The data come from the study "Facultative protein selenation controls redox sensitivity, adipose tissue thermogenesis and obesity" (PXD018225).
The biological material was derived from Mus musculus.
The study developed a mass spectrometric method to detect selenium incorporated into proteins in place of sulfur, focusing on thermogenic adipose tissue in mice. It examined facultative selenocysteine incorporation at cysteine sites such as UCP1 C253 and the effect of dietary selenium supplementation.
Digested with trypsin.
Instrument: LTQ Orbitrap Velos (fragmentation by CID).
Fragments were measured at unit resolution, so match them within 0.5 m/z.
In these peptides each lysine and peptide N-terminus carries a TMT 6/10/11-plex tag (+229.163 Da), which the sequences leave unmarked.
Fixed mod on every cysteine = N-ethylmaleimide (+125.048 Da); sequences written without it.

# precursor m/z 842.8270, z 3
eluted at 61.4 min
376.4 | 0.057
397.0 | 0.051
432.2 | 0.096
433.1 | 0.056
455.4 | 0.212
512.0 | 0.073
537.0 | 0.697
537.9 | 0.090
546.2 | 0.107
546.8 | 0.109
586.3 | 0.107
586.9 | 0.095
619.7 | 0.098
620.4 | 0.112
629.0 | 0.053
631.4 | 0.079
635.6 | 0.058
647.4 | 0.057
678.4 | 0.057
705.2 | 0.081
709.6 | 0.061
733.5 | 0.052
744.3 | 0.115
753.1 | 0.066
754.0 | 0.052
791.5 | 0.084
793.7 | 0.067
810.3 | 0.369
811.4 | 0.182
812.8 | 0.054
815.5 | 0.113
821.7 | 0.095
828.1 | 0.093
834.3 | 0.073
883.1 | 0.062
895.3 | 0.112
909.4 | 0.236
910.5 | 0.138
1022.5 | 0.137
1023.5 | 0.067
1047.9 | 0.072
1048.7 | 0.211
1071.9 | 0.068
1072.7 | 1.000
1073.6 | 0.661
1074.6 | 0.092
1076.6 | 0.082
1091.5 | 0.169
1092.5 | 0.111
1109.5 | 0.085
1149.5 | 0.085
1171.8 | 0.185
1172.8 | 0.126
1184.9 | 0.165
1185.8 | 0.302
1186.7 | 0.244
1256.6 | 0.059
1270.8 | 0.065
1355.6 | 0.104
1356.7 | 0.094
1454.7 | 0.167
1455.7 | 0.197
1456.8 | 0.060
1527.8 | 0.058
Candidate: SDQSYVISFVVPNQKK (very high, 99%)
Modified residues: only the fixed ones; Formula: C107[13C]12H191N24[15N]3O32; Precursor error: +5.1 ppm; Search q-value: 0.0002; Protein match: Long-chain-fatty-acid--CoA ligase 4 (Acsl4, Q9QUJ7); Protein's organism: Mus musculus
Assignments: 1072.7 is y5; 537.0 is y5++; 1073.6 is y5 M+1; 810.3 is b5; 909.4 is b6; 455.4 is b6++; 1171.8 is y6; 811.4 is b5 M+1; 1091.5 is b8-H2O; 1454.7 is b11; 910.5 is b6 M+1; 1022.5 is b7; 1172.8 is y6 M+1; 1092.5 is b8-H2O M+1; 586.3 is y6++; 546.2 is b8-H2O++; 1355.6 is b10; 619.7 is b9-H2O++; 432.2 is b2; 1356.7 is b10 M+1; 1109.5 is b8; 1076.6 is b15++; 1023.5 is b7 M+1; 753.1 is y9++; 1270.8 is y7; 709.6 is y8++; 1256.6 is b9; 647.4 is b4; 678.4 is b10++; 376.4 is y1; 629.0 is b9++; 733.5 is y2